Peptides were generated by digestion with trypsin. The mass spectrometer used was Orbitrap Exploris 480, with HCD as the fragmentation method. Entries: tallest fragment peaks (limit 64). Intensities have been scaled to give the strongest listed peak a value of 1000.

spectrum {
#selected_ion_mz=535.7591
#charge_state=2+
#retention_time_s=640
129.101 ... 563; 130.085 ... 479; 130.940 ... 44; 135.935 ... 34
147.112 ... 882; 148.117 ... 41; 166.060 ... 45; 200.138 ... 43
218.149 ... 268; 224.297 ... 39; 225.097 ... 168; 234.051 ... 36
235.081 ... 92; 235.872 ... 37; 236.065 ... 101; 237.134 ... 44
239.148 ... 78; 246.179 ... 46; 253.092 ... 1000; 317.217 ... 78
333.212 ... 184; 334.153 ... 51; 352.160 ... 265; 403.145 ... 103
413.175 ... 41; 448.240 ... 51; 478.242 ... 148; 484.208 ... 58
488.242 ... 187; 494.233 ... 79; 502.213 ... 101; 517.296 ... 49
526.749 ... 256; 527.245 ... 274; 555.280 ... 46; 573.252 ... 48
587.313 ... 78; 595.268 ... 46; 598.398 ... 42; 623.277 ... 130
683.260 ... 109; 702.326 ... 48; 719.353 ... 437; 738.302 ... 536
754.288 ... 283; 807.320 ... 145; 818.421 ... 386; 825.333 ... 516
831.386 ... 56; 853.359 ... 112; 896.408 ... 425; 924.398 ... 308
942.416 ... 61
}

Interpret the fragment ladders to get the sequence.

The uncharged mass of the precursor at m/z 535.7591 (2+) is 1069.504 Da.

Series: y; read from: C-terminus; start: water plus a proton (19.018):
y1 147.112: +128.094 = K
y2 218.149: +71.037 = A
y3 317.217: +99.068 = V
y5 517.296: +200.079 = a gap (could be A + E, in either order)
y7 719.353: +202.057 = a gap (could be D + S, in either order)
y8 818.421: +99.068 = V
Subtracting the last y ion from MH+: 252.09 = a gap (could be D + H, in either order)

b-ion ladder, read starting at the N-terminus, from a single proton (1.007):
b2 253.092: +252.085 = a gap (could be D + H, in either order)
b3 352.160: +99.068 = V
b? 683.260: +331.100 = a gap of unknown composition
b? 853.359: +170.099 = a gap (could be A + V, or G + L/I, in either order)
b? 924.398: +71.039 = A
Subtract the last b ion from the whole peptide (MH+, less water): 128.10 = K

The complement of y 517.296 lies 129.04 from b 683.260: E
The complement of y 317.217 lies 71.04 from b 683.260: A

Together the steps give (252.085 Da)V(202.057 Da)EAVAK, with each open stretch written as its mass.

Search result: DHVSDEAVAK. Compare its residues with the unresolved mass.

- DH: calculated 252.086, observed 252.085
- SD: calculated 202.059, observed 202.057
The peptide's calculated mass is 1069.504 Da.

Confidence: 99%
Peak annotations:
253.092,b2
147.112,y1
129.101,y1-18
130.085,y1-17
719.353,y7
896.408,a9
818.421,y8
924.398,b9
527.245,p-17^2
218.149,y2
352.160,b3
526.749,p-18^2
225.097,a2
478.242,y9^2
853.359,b8
683.260,b6
403.145,internal-SDEA
235.081,b2-18
317.217,y3
334.153,b3-18
517.296,y5
702.326,y7-17
237.134,internal-HV
200.138,y2-18
148.117,y1 13C